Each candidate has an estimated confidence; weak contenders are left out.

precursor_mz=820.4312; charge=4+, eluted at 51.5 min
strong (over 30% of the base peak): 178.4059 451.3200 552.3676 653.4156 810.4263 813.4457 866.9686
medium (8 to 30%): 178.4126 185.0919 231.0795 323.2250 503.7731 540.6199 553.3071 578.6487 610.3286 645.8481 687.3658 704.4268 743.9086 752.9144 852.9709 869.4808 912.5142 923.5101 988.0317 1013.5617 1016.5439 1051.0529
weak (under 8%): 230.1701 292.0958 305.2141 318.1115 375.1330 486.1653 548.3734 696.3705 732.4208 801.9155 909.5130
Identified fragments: {"451.3200": "y1", "552.3676": "y2", "653.4156": "y3", "813.4457": "y4", "912.5142": "y5", "1013.5617": "y6", "732.4208": "b4", "869.4808": "b5", "503.7731": "b6++", "553.3071": "b7++", "610.3286": "b8++", "645.8481": "b9++", "696.3705": "b10++", "752.9144": "b11++", "810.4263": "b12++", "540.6199": "b12+++", "866.9686": "b13++", "923.5101": "b14++", "988.0317": "b15++", "1016.5439": "b16++", "687.3658": "b10-H2O++", "743.9086": "b11-H2O++", "801.9155": "b12-NH3++", "1051.0529": "b17-H2O++", "704.4268": "a4", "292.0958": "int(GSM[+15.9949])", "305.2141": "whole tag"}
Likeliest peptide: [+304.2071]-ALNEHHVNATLDLIEGSM[+15.9949]TVC[+57.0215]TTK[+304.2071] 0.99
Modifications: a TMTpro tag on the N-terminus, oxidation on M18, carbamidomethylation on C21 and a TMTpro tag on K24
Formula: C127[13C]14H234N34[15N]4O46S2
Calculated mass: 3277.6932 Da
Cleavages seen: 19 of 23
Species: Homo sapiens
Residues the ladder does not order: A1-E4, S17-M18

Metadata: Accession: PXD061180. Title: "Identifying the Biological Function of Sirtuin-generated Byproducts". In terms of species, the sample is from Homo sapiens. Digestion: trypsin. These are HCD spectra acquired on Orbitrap Fusion Lumos.